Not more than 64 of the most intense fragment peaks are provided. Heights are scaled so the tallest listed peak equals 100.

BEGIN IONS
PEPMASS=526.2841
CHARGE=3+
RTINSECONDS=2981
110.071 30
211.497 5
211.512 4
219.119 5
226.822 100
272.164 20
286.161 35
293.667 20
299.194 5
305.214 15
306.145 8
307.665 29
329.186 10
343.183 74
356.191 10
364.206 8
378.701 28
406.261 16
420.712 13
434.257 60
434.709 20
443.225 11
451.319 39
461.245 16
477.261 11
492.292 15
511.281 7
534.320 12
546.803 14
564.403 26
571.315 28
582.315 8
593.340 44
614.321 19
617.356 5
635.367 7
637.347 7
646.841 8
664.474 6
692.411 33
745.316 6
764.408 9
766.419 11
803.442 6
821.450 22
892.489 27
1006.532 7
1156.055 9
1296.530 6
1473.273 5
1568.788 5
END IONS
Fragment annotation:
492.292 → y4
593.340 → y5
692.411 → y6
821.450 → y7
892.489 → y8
1006.532 → y9
434.257 → b1
571.315 → b2
286.161 → b2^2
343.183 → b3^2
378.701 → b4^2
443.225 → b5^2
803.442 → y7-H2O
434.709 → b5-NH3^2
406.261 → a1
306.145 → int TGF
110.071 → imm H
305.214 → tag ion
Best match: (tmtpro)-EHNAEVTGFIR
Conf.: secure, 99%
PTMs: a TMTpro tag on the N-terminus; Molecular formula: C63[13C]7H110N18[15N]2O21; Theoretical neutral mass: 1575.8330 Da; Precursor mass error: -1.6 ppm; Intensity explained: 51%; Order taken from the database: G8-R11

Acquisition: Proteins were proteolysed with trypsin. The measurements were made on Orbitrap Fusion Lumos.